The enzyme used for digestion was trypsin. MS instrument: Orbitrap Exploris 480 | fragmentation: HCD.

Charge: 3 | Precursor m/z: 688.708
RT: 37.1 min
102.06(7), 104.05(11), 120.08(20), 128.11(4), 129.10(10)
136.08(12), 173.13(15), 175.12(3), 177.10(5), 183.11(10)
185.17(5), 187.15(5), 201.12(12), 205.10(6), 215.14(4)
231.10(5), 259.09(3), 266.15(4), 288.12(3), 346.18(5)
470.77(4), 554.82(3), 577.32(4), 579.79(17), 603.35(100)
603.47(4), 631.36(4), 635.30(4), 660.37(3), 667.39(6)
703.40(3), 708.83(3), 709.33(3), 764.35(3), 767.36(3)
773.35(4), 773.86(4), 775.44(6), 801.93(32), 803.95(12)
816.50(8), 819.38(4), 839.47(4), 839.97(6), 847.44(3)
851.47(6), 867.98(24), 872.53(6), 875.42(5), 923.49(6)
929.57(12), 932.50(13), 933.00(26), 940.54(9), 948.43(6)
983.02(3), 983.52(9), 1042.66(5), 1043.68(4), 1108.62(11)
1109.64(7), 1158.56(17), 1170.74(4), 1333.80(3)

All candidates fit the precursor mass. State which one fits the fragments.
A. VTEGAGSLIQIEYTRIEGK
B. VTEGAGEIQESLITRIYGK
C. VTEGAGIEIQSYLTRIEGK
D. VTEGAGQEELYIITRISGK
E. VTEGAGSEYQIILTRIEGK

The peptide is VTEGAGSEYQIILTRIEGK (E).

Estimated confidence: 0.99
Ion assignments:
immonium E	102.06
y1-18	129.10
immonium Y	136.08
a2	173.13
b2-18	183.11
b2	201.12
y11(2+)	667.39
y6	703.40
y13(2+)	775.44
y14(2+)	803.95
y7	816.50
y15(2+)	839.47
y16(2+)	867.98
y17-18(2+)	923.49
y8	929.57
y17(2+)	932.50
y17(2+) 13C	933.00
y18(2+)	983.02
y9	1042.66
y10	1170.74
y11	1333.80